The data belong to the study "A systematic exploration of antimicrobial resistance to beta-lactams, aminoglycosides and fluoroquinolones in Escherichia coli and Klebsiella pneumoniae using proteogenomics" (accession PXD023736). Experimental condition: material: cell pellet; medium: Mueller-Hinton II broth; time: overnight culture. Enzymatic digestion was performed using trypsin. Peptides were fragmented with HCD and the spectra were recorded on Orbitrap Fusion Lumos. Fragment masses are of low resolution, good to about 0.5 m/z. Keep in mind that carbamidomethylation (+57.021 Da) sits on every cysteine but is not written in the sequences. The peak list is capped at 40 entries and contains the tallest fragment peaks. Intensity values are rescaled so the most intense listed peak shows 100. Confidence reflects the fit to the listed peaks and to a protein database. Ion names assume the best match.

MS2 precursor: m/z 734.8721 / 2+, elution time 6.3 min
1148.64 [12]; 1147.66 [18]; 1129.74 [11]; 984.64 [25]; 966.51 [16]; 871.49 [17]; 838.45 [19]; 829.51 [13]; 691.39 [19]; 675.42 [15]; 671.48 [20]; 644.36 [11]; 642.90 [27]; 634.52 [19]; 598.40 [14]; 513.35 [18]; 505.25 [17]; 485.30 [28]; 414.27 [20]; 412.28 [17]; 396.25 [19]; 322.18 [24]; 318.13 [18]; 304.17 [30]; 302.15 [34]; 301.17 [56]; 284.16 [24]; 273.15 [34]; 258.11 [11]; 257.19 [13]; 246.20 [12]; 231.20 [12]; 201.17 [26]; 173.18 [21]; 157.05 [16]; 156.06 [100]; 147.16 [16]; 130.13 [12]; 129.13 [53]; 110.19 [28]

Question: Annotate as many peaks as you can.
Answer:
156.06 y1+ +H
284.16 y2+ +K
412.28 y3+ +K
871.49 y7+
984.64 y8+ +I
1147.66 y9+ +Y
642.90 y10++ +H
691.39 y11++ +P
322.18 b3+ +SPH
485.30 b4+ +Y
598.40 b5+ +I
966.51 y8-H2O+
304.17 b3-H2O+
110.19 immonium H
1148.64 y9+ M+1

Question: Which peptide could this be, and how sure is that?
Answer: SPHYIVMNDKKH
Confidence: secure, 99%